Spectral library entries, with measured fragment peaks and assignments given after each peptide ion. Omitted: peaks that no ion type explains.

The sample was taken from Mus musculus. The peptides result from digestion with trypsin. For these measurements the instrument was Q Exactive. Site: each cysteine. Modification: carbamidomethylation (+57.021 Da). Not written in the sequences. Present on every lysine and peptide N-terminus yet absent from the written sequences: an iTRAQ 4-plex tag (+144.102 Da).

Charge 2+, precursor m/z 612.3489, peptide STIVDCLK
145.11 , 86 intact tag;
232.14 , 16 b1;
291.21 , 100 y1;
331.17 , 63 y4-H2O++;
333.19 , 28 b2;
404.30 , 22 y2;
418.28 , 22 a3;
446.27 , 30 b3;
564.33 , 60 y3;
660.37 , 21 b5;
679.36 , 30 y4;
778.43 , 40 y5;
891.51 , 13 y6;
992.56 , 16 y7
Estimated probability: 99%

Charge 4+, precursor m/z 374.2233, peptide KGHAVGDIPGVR
110.07 , 100 immonium H;
145.11 , 18 intact tag;
155.08 , 16 internal PG;
158.09 , 13 y1-NH3;
167.09 , 14 internal GH-CO;
175.12 , 35 y1;
195.09 , 36 internal GH;
214.63 , 24 y4++;
306.20 , 98 b3++;
331.21 , 56 y3;
341.71 , 46 b4++;
391.25 , 10 b5++;
411.23 , 14 y4-NH3;
419.76 , 9 b6++;
428.26 , 76 y4;
477.27 , 23 b7++;
611.39 , 9 b3
Estimated probability: 99%

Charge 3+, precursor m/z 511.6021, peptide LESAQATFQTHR
101.07 , 26 immonium Q;
110.07 , 25 immonium H;
120.08 , 36 immonium F;
145.11 , 32 intact tag;
158.09 , 24 y1-NH3;
175.12 , 100 y1;
413.23 , 27 y3;
456.26 , 28 b3-H2O;
474.27 , 38 b3;
527.30 , 34 b4-H2O;
541.28 , 42 y4;
545.30 , 42 b4;
673.36 , 42 b5;
688.35 , 48 y5;
789.40 , 27 y6;
860.44 , 22 y7
Estimated probability: 99%